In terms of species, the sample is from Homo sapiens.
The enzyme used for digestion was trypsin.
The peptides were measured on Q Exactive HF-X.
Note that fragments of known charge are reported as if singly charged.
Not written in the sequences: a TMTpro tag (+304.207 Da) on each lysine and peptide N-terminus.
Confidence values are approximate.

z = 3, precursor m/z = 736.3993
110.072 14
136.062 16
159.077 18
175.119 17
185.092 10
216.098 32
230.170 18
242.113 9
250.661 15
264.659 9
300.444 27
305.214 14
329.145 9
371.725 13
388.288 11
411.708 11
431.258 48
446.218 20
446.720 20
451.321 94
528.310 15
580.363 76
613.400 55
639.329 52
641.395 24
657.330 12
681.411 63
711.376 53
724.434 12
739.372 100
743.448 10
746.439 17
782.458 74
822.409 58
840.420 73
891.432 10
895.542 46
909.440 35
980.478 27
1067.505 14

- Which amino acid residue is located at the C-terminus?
  K (lysine).

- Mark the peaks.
  y1 (451.32); y2 (580.36); y3 (681.41); y4 (782.46); y5 (895.54); b4 (739.37); b5 (840.42); b2-H3PO4 (431.26); b3-H3PO4 (528.31); b4-H3PO4 (641.40); b5-H2O (822.41); b6-H2O (909.44); b7-H2O (980.48); b8-H2O (1067.51); a4 (711.38); int(SA) (159.08); int(SQ) (216.10); cleaved tag (305.21)

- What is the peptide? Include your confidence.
  GS(ph)PLTSASQVLTTEK
Reliability: 99%

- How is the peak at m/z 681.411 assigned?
  For m/z 681.411, the assignment is y3: the last 3 residues (TEK), charge 1+.

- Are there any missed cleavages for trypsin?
  The peptide contains none.

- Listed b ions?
  b4 and b5.

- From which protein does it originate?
  Cardiomyopathy-associated protein 5 (CMYA5, Q8N3K9), residues 167 to 181.